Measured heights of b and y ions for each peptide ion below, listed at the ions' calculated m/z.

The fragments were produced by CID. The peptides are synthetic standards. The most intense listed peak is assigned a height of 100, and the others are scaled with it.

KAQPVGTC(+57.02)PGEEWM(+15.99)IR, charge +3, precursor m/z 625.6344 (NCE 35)
175.1190 / 1% = y1
200.1394 / 2% = b2
213.1290 / 2% = b4 2+
218.1228 / 1% = y3 2+
288.2030 / 14% = y2
291.1739 / 1% = b6 2+
311.1625 / 6% = y4 2+
328.1979 / 15% = b3
375.6838 / 4% = y5 2+
421.7131 / 14% = b8 2+
425.2507 / 4% = b4
435.2384 / 16% = y3
440.2051 / 5% = y6 2+
470.2395 / 7% = b9 2+
498.7502 / 10% = b10 2+
517.2422 / 97% = y8 2+
524.3191 / 21% = b5
563.2715 / 35% = b11 2+
581.3406 / 14% = b6
597.2575 / 100% = y9 2+
621.3177 / 3% = y4
627.7928 / 1% = b12 2+
647.7814 / 6% = y10 2+
676.2921 / 20% = y11 2+
682.3882 / 15% = b7
720.8325 / 15% = b13 2+
750.3604 / 45% = y5
774.3527 / 40% = y13 2+
794.3502 / 20% = b14 2+
838.3820 / 7% = y14 2+
842.4189 / 71% = b8
850.8922 / 27% = b15 2+
873.9005 / 9% = y15 2+
879.4029 / 11% = y6
936.4244 / 7% = y7
939.4717 / 3% = b9
996.4931 / 3% = b10
1033.4772 / 35% = y8
1125.5358 / 3% = b11
1193.5078 / 1% = y9
1254.5784 / 1% = b12

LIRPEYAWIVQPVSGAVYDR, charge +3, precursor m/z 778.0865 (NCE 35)
227.1082 / 1% = y3 2+
227.1754 / 1% = b2
290.1459 / 2% = y2
305.1896 / 1% = b5 2+
312.1610 / 1% = y5 2+
383.2765 / 3% = b3
384.1878 / 1% = y7 2+
386.7213 / 1% = b6 2+
422.2398 / 1% = b7 2+
453.2092 / 8% = y3
480.3293 / 1% = b4
482.2484 / 32% = y9 2+
515.2795 / 15% = b8 2+
546.2776 / 9% = y10 2+
552.2776 / 6% = y4
571.8215 / 51% = b9 2+
595.8118 / 4% = y11 2+
609.3719 / 2% = b5
621.3557 / 54% = b10 2+
623.3148 / 6% = y5
652.3539 / 3% = y12 2+
680.3362 / 20% = y6
685.3850 / 77% = b11 2+
733.9114 / 9% = b12 2+
745.3936 / 5% = y13 2+
767.3682 / 16% = y7
772.4352 / 1% = b6
783.4456 / 1% = b13 2+
826.9616 / 27% = b14 2+
843.4723 / 4% = b7
855.4723 / 4% = b15 2+
862.4437 / 1% = y15 2+
866.4366 / 5% = y8
890.9908 / 8% = b16 2+
940.5251 / 6% = b17 2+
963.4894 / 100% = y9
975.4915 / 2% = y17 2+
1022.0568 / 3% = b18 2+
1029.5516 / 17% = b8
1053.5420 / 3% = y18 2+
1079.5702 / 3% = b19 2+
1091.5480 / 23% = y10
1110.0840 / 2% = y19 2+
1142.6357 / 19% = b9
1190.6165 / 7% = y11
1241.7041 / 9% = b10
1303.7004 / 1% = y12
1369.7627 / 9% = b11
1466.8154 / 1% = b12
1489.7798 / 1% = y13

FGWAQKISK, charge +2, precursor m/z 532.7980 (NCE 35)
205.0972 / 5% = b2
234.1448 / 22% = y2
302.1949 / 1% = y5 2+
337.7134 / 1% = y6 2+
347.2289 / 15% = y3
359.6872 / 1% = b6 2+
391.1765 / 25% = b3
416.2292 / 1% = b7 2+
430.7531 / 100% = y7 2+
459.2638 / 79% = y8 2+
459.7452 / 79% = b8 2+
462.2136 / 17% = b4
475.3239 / 17% = y4
590.2722 / 9% = b5
603.3824 / 35% = y5
674.4196 / 87% = y6
718.3671 / 9% = b6
831.4512 / 44% = b7
860.4988 / 19% = y7
917.5203 / 11% = y8
918.4832 / 31% = b8

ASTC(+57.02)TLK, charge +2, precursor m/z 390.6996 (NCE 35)
147.1128 / 6% = y1
159.0764 / 23% = b2
260.1241 / 3% = b3
260.1969 / 3% = y2
261.1412 / 1% = y4 2+
311.6651 / 20% = y5 2+
355.1811 / 7% = y6 2+
361.2445 / 3% = y3
420.1548 / 1% = b4
521.2025 / 15% = b5
521.2752 / 15% = y4
622.3229 / 100% = y5
634.2865 / 6% = b6
709.3549 / 13% = y6

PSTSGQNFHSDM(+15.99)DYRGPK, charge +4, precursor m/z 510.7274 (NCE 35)
147.1128 / 1% = y1
151.0972 / 1% = y3 2+
185.0921 / 5% = b2
207.4553 / 1% = y5 3+
229.1477 / 1% = y4 2+
244.1656 / 1% = y2
286.1397 / 1% = b3
294.8094 / 1% = y7 3+
301.1870 / 4% = y3
310.6794 / 100% = y5 2+
333.1518 / 1% = y8 3+
362.1624 / 5% = y9 3+
368.1928 / 1% = y6 2+
373.1718 / 2% = b4
407.8488 / 5% = y10 3+
430.1932 / 1% = b5
441.7105 / 19% = y7 2+
456.8716 / 7% = y11 3+
478.7147 / 8% = b9 2+
494.8859 / 73% = y12 3+
499.2240 / 12% = y8 2+
522.2307 / 1% = b10 2+
537.5721 / 5% = y13 3+
542.7401 / 6% = y9 2+
556.5792 / 13% = y14 3+
558.2518 / 4% = b6
579.7441 / 22% = b11 2+
585.5899 / 49% = y15 3+
611.2695 / 25% = y10 2+
619.2725 / 73% = y16 3+
620.3515 / 30% = y5
631.9322 / 12% = b17 3+
648.2831 / 44% = y17 3+
653.2618 / 5% = b12 2+
672.2947 / 3% = b7
684.8037 / 7% = y11 2+
710.7753 / 85% = b13 2+
735.3784 / 1% = y6
741.8251 / 9% = y12 2+
792.3070 / 1% = b14 2+
805.8544 / 2% = y13 2+
819.3632 / 1% = b8
834.3652 / 17% = y14 2+
870.3575 / 1% = b15 2+
877.8812 / 20% = y15 2+
882.4138 / 1% = y7
928.4050 / 1% = y16 2+
947.3947 / 1% = b17 2+
956.4221 / 1% = b9
997.4407 / 1% = y8
1084.4728 / 1% = y9
1158.4811 / 1% = b11
1305.5165 / 1% = b12

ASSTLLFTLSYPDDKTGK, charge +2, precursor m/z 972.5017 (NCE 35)
305.1819 / 4% = y3
347.1561 / 1% = b4
433.2769 / 10% = y4
460.2402 / 5% = b5
505.7431 / 1% = y9 2+
548.3038 / 17% = y5
562.2852 / 2% = y10 2+
573.3243 / 7% = b6
612.8090 / 2% = y11 2+
663.3308 / 4% = y6
686.3432 / 5% = y12 2+
720.3926 / 6% = b7
760.3835 / 100% = y7
799.4272 / 4% = y14 2+
820.4143 / 1% = b15 2+
821.4404 / 5% = b8
849.9510 / 7% = y15 2+
893.4671 / 7% = y16 2+
899.4489 / 7% = b17 2+
923.4469 / 62% = y8
934.5244 / 6% = b9
936.9831 / 3% = y17 2+
1010.4789 / 93% = y9
1021.5565 / 5% = b10
1123.5630 / 43% = y10
1184.6198 / 2% = b11
1224.6107 / 75% = y11
1281.6725 / 1% = b12
1371.6791 / 69% = y12
1396.6995 / 1% = b13
1484.7632 / 29% = y13
1511.7264 / 3% = b14
1597.8472 / 3% = y14
1639.8214 / 1% = b15
1698.8949 / 1% = y15
1740.8690 / 5% = b16
1785.9269 / 1% = y16
1797.8905 / 2% = b17

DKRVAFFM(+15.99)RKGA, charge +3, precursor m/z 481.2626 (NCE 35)
138.0893 / 1% = y3 2+
147.0764 / 2% = y2
216.1399 / 2% = y4 2+
244.1292 / 1% = b2
250.1530 / 1% = b4 2+
275.1714 / 3% = y3
285.6715 / 3% = b5 2+
359.2057 / 11% = b6 2+
363.1918 / 10% = y6 2+
400.2303 / 7% = b3
431.2725 / 19% = y4
432.7400 / 33% = b7 2+
436.7260 / 70% = y7 2+
472.2446 / 91% = y8 2+
499.2987 / 4% = b4
506.2577 / 3% = b8 2+
521.7787 / 6% = y9 2+
570.3358 / 13% = b5
578.3079 / 18% = y5
584.3082 / 4% = b9 2+
599.8293 / 18% = y10 2+
648.3557 / 13% = b10 2+
676.8665 / 100% = b11 2+
717.4042 / 11% = b6
725.3763 / 17% = y6
864.4727 / 2% = b7
872.4447 / 4% = y7
943.4818 / 1% = y8
1011.5081 / 1% = b8

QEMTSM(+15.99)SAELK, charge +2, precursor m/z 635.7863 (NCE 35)
258.1085 / 13% = b2
260.1969 / 34% = y2
274.1579 / 1% = y5 2+
389.1489 / 36% = b3
389.2395 / 36% = y3
391.1917 / 5% = y7 2+
441.7155 / 11% = y8 2+
460.2766 / 16% = y4
490.1966 / 3% = b4
507.2357 / 48% = y9 2+
547.3086 / 47% = y5
571.7570 / 19% = y10 2+
694.3440 / 37% = y6
724.2640 / 2% = b6
781.3760 / 100% = y7
811.2961 / 2% = b7
882.3332 / 60% = b8
882.4237 / 60% = y8
1011.3758 / 8% = b9
1013.4642 / 42% = y9
1124.4598 / 10% = b10
1142.5068 / 11% = y10

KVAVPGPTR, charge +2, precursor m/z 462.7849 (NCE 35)
175.1190 / 4% = y1
215.6241 / 1% = y4 2+
228.1707 / 4% = b2
248.1681 / 1% = b5 2+
264.1505 / 1% = y5 2+
276.1666 / 1% = y2
299.2078 / 3% = b3
313.6847 / 1% = y6 2+
325.2052 / 1% = b7 2+
349.2032 / 1% = y7 2+
373.2194 / 2% = y3
398.2762 / 34% = b4
430.2408 / 9% = y4
495.3289 / 2% = b5
527.2936 / 100% = y5
552.3504 / 1% = b6
626.3621 / 9% = y6
649.4032 / 1% = b7
697.3992 / 44% = y7
750.4509 / 2% = b8
796.4676 / 27% = y8

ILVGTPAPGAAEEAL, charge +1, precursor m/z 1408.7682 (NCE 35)
461.2242 / 1% = y4
484.3130 / 1% = b5
532.2613 / 1% = y5
581.3657 / 1% = b6
603.2985 / 1% = y6
652.4028 / 2% = b7
660.3199 / 1% = y7
749.4556 / 1% = b8
757.3727 / 100% = y8
806.4771 / 1% = b9
828.4098 / 4% = y9
877.5142 / 5% = b10
925.4625 / 78% = y10
948.5513 / 5% = b11
1026.5103 / 11% = y11
1077.5939 / 6% = b12
1083.5317 / 37% = y12
1182.6001 / 23% = y13
1206.6365 / 13% = b13
1277.6736 / 26% = b14
1295.6842 / 3% = y14

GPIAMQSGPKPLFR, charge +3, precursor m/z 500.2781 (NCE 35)
155.0815 / 4% = b2
161.5973 / 1% = y2 2+
175.1190 / 1% = y1
218.1394 / 1% = y3 2+
266.6657 / 1% = y4 2+
268.1656 / 6% = b3
322.1874 / 1% = y2
330.7132 / 1% = y5 2+
339.2027 / 5% = b4
379.2396 / 1% = y6 2+
407.7503 / 2% = y7 2+
435.2714 / 1% = y3
451.2664 / 3% = y8 2+
470.2432 / 3% = b5
515.2957 / 5% = y9 2+
532.3242 / 1% = y4
580.8159 / 45% = y10 2+
589.3235 / 1% = b12 2+
598.3018 / 1% = b6
616.3344 / 100% = y11 2+
660.4191 / 1% = y5
662.8577 / 1% = b13 2+
672.8765 / 42% = y12 2+
685.3338 / 1% = b7
721.4028 / 1% = y13 2+
742.3552 / 1% = b8
757.4719 / 1% = y6
814.4934 / 1% = y7
839.4080 / 1% = b9
901.5254 / 1% = y8

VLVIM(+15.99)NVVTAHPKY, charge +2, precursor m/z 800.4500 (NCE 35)
310.1761 / 24% = y2
312.2282 / 8% = b3
407.2289 / 100% = y3
408.2242 / 63% = y7 2+
425.3122 / 10% = b4
544.2878 / 52% = y4
572.3477 / 19% = b5
588.2975 / 30% = y10 2+
597.3392 / 11% = b11 2+
615.3250 / 43% = y5
644.8395 / 24% = y11 2+
645.8655 / 39% = b12 2+
686.3906 / 46% = b6
709.9130 / 65% = b13 2+
716.3726 / 89% = y6
785.4590 / 37% = b7
815.4410 / 64% = y7
884.5274 / 33% = b8
914.5094 / 17% = y8
985.5751 / 9% = b9
1028.5524 / 41% = y9
1056.6122 / 11% = b10
1175.5878 / 40% = y10
1193.6711 / 57% = b11
1288.6719 / 10% = y11
1290.7239 / 8% = b12
1387.7402 / 4% = y12